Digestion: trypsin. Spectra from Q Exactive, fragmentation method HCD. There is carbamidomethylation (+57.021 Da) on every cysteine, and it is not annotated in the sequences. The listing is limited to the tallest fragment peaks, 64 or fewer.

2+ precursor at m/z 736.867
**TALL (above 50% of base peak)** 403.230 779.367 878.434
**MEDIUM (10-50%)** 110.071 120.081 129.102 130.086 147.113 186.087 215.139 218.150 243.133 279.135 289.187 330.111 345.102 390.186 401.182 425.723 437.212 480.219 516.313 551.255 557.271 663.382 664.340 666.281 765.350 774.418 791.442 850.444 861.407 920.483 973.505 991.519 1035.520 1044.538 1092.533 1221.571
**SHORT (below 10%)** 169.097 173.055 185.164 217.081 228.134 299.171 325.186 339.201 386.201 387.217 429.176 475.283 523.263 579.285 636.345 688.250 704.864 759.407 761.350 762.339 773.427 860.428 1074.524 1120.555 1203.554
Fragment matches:
y1: 147.113
y2: 218.150
y3: 289.187
y5: 475.283
y7: 759.407
y9: 973.505
y10: 1044.538
b3: 330.111
b4: 429.176
y1-H2O: 129.102
y1-NH3: 130.086
a4: 401.182
p-CH4SO++: 704.864
H immonium: 110.071
F immonium: 120.081
Suggested sequence: [Gln->pyro-Glu]-QAM[Oxidation]VADVFHSVAAK
Match confidence: 0.99
Theoretical neutral mass: 1471.7130 Da
Cleavages seen: 8 of 13
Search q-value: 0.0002
Measured neutral mass: 1471.719 Da
Stretches of unproven order: Q1-M3, D6-V7, F8-H9, S10-V11